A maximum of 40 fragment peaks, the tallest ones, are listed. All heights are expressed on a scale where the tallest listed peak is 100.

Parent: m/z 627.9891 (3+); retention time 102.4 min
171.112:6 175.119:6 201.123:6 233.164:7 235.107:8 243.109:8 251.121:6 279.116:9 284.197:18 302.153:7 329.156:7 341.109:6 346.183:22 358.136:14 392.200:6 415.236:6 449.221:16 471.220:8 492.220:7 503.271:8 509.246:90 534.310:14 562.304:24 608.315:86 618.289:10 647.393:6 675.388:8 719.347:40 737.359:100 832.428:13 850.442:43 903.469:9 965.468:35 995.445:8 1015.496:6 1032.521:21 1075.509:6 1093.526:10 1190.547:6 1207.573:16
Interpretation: LGIMFINQDLEVYNGR
Posterior probability: 99%
Modified residues: none; Formula: C84H132N22O25S; Monoisotopic mass: 1880.9455 Da; Intensity explained: 92%; Bond coverage: 13 of 15; Measured neutral mass: 1880.945 Da
Annotation:
  171.112 b2+
  175.119 y1+
  243.109 int NQ
  251.121 int MF-CO
  279.116 int MF
  284.197 b3+
  302.153 int GIM
  329.156 y3-NH3+
  346.183 y3+
  358.136 int NQD
  392.200 int IMF
  415.236 b4+
  449.221 int GIMF
  471.220 int INQD
  492.220 y4-NH3+
  509.246 y4+
  534.310 a5+
  562.304 b5+
  608.315 y5+
  647.393 a6+
  675.388 b6+
  719.347 y6-H2O+
  737.359 y6+
  832.428 y7-H2O+
  850.442 y7+
  965.468 y8+
  1015.496 b9-NH3+
  1032.521 b9+
  1075.509 y9-H2O+
  1093.526 y9+
  1190.547 y10-NH3+
  1207.573 y10+

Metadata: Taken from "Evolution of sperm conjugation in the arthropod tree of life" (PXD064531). Conditions of this sample: organism: Cuerna striata; material: spermatostyles (pooled from several males); extract: SDS-PAGE gel slice, in-gel tryptic digest; fraction: gel slice 3. Cleaved with trypsin. Acquired on Orbitrap Fusion Lumos.